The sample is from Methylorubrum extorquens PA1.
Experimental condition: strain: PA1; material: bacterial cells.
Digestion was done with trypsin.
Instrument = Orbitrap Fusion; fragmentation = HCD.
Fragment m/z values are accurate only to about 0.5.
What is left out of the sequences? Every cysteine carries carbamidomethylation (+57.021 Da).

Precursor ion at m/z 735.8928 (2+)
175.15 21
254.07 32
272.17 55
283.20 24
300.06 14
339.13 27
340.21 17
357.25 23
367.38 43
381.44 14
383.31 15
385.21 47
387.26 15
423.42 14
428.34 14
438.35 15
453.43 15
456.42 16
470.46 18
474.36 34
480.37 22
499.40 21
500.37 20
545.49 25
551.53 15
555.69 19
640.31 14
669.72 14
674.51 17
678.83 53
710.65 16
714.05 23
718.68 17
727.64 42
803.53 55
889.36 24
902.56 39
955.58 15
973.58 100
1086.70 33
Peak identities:
175.15	y1
272.17	b3
357.25	a4
367.38	b4-H2O
385.21	b4
387.26	y3
456.42	y4-H2O
470.46	a5
474.36	y4
480.37	b5-H2O
545.49	y5
551.53	b6-H2O
674.51	y6
803.53	y7
902.56	y8
955.58	y9-H2O
973.58	y9
1086.70	y10
Likeliest peptide: IGTLIAVEEASPDR
Probability correct: 99%
PTMs: none | Calculated monoisotopic mass: 1469.7726 Da | Mass error: -1.0 ppm | Share of listed intensity explained: 56% | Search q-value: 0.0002